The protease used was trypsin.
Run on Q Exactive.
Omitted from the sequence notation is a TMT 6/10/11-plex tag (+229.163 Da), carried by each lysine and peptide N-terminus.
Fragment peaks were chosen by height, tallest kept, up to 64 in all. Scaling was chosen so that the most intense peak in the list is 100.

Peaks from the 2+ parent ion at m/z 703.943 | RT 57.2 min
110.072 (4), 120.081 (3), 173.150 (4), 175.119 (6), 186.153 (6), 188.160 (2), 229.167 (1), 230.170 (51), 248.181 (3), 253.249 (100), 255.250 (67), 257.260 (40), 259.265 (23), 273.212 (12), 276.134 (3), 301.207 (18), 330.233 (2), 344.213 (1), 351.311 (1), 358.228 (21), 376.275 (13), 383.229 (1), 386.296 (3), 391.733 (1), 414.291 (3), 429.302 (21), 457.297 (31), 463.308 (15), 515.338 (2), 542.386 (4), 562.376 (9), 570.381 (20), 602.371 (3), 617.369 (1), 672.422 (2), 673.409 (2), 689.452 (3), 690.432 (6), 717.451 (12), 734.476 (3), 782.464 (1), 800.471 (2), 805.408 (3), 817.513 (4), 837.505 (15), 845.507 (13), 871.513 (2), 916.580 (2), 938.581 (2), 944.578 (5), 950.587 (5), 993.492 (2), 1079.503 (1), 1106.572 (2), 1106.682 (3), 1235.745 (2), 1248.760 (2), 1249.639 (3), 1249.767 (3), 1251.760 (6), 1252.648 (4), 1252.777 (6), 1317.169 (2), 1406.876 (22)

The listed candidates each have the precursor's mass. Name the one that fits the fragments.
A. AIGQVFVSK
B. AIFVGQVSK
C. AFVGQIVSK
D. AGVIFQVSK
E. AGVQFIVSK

AGVIFQVSK, option D. b and y ions matched in the spectrum: 8 for A, 10 for B, 7 for C, 14 for D and 10 for E.

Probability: 0.99
Annotation: 120.081 = Imm-F; 230.170 = tag ion; 273.212 = a1; 301.207 = b1; 330.233 = a2; 358.228 = b2; 376.275 = y1; 429.302 = a3; 457.297 = b3; 463.308 = y2; 542.386 = a4; 562.376 = y3; 570.381 = b4; 672.422 = y4-H2O; 673.409 = y4-NH3; 689.452 = a5; 690.432 = y4; 717.451 = b5; 817.513 = a6; 837.505 = y5; 845.507 = b6; 916.580 = a7; 944.578 = b7; 950.587 = y6; 1106.682 = y8; 1406.876 = parent